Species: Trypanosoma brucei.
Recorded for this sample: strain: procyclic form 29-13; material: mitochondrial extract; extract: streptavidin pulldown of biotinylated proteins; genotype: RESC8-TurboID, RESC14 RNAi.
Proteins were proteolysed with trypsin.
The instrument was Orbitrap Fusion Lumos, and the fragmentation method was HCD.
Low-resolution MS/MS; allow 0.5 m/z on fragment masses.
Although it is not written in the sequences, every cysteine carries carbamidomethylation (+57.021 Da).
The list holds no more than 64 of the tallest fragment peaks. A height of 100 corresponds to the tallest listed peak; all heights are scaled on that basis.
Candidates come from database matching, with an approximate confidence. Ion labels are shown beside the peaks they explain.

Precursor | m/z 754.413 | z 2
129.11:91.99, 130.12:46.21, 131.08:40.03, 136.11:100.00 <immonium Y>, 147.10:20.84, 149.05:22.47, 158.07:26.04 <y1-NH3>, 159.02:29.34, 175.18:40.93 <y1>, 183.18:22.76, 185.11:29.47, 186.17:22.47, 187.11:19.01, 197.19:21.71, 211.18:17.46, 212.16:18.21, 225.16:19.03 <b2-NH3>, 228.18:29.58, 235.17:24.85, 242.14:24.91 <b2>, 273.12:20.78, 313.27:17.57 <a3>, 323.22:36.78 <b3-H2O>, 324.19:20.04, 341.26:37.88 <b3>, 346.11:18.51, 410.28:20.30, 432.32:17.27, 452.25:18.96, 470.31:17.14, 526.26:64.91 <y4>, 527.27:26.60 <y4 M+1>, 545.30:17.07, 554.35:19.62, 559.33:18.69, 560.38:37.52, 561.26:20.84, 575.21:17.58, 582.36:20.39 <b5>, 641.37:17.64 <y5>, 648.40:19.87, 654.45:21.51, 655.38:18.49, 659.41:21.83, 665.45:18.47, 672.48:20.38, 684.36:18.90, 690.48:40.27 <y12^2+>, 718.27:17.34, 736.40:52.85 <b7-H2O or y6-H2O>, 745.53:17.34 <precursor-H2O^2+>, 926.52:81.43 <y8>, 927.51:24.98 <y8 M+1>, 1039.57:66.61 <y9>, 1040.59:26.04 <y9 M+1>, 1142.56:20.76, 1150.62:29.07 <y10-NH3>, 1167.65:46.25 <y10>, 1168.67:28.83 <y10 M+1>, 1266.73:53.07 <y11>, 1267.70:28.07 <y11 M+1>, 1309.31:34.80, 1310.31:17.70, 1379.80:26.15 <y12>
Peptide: KLVQIGDIDYSTR
Probability correct: 99%
PTMs: none; Chemical formula: C66H110N18O22; Theoretical neutral mass: 1506.8042 Da; Protein match: TRUD domain-containing protein (Tb11.02.3800, Q385G9); Residues: 540-552; Species: Trypanosoma brucei; Stretches of unproven order: G6-I8, Y10-T12